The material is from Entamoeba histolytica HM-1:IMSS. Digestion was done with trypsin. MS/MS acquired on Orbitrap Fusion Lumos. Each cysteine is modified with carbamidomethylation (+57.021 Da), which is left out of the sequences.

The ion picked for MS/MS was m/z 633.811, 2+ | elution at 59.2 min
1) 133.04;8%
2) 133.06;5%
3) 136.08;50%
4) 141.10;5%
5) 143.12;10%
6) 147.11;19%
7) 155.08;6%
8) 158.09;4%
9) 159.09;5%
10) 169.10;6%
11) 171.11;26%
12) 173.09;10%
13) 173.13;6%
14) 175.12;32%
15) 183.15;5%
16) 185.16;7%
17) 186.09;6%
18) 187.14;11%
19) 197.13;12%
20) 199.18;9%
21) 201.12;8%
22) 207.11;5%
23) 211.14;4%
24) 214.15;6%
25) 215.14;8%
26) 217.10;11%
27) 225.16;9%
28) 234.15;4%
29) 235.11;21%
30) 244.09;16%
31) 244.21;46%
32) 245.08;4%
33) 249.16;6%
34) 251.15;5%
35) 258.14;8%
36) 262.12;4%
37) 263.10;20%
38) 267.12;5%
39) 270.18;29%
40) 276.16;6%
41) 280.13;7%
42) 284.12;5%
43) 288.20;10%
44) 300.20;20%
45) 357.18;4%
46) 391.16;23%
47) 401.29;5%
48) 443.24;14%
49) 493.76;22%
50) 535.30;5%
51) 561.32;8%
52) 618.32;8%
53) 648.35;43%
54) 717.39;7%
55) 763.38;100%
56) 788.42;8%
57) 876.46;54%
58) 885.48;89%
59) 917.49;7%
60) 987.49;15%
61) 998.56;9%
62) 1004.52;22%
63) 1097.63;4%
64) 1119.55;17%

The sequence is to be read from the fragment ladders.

The precursor is at m/z 633.811, its charge is 2+, and its neutral mass is 1265.607 Da.

y-ion series, C-terminus onward, starting at 19.018 (water plus a proton):
y1 175.12: +156.10 = R
y2 288.20: +113.08 = L/I
y3 401.29: +113.09 = L/I
y4 561.32: +160.03 = C(+57.02)
y5 648.35: +87.03 = S
y6 763.38: +115.03 = D
y7 876.46: +113.08 = L/I
y8 1004.52: +128.06 = Q
y9 1119.55: +115.03 = D
Going from the last y ion to the whole peptide (MH+): 147.06 = F

Reading the b ions from the N-terminus, with a proton (1.007) as the start:
b2 263.10: +262.09 = a gap, perhaps D + F, or M + M
b3 391.16: +128.06 = Q

The peptide matched here is FDQIDSCLIR; its mass is calculated as 1265.607 Da. The mass differences alone cannot distinguish L from I.

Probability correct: 99%
Assignments:
175.12: y1
288.20: y2
401.29: y3
561.32: y4
648.35: y5
763.38: y6
876.46: y7
1004.52: y8
1119.55: y9
263.10: b2
391.16: b3
158.09: y1-NH3
987.49: y8-NH3
493.76: y8-H2O^2
235.11: a2
244.09: internal DQ
357.18: internal DQI
133.04: Imm-C(cam)